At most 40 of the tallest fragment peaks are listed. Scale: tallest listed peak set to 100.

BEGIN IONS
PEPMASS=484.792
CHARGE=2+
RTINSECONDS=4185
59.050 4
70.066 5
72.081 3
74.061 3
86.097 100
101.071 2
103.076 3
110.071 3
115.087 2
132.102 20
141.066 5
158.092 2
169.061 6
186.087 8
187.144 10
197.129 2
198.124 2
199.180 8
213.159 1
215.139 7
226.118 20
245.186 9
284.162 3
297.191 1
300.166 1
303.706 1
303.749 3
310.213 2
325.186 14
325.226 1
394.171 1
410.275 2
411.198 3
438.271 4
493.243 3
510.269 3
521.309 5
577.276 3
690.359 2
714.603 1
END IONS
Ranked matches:
#1 ANPQVLTLL, almost certain, 99%
Mods: none; Matched intensity: 82%; Bonds covered: 5 of 8; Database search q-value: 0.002; From protein: ATP-binding subunit ClpA (ClpA) (FTRO_0080070, A0A3F3H4L1); Residues: 541-549; Species: Fructobacillus tropaeoli; Observed mass: 967.569 Da; Cleavage: one end was not made by the enzyme
Fragment assignments: 70.07 (imm. P), 72.08 (imm. V), 74.06 (imm. T), 86.10 (imm. L/I), 101.07 (imm. Q), 132.10 (y1), 158.09 (a2), 169.06 (b2-NH3), 186.09 (b2), 187.14 (internal LT-CO), 197.13 (internal LT-H2O), 198.12 (internal PQ-CO), 213.16 (internal VL), 215.14 (internal LT), 226.12 (internal PQ), 245.19 (y2), 325.19 (internal PQV), 394.17 (b4-NH3), 411.20 (b4), 438.27 (internal PQVL), 493.24 (b5-NH3), 510.27 (b5)

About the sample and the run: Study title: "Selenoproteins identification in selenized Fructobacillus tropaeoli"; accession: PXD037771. The sample derives from Fructobacillus tropaeoli. The sample: strain: CRL 2034; material: cell-free extract; medium: MRSf; time: 24 h growth; extract: size-exclusion chromatography selenium peak fraction, trypsin digest. The proteins underwent trypsin digestion. Acquisition: HCD on Q Exactive HF.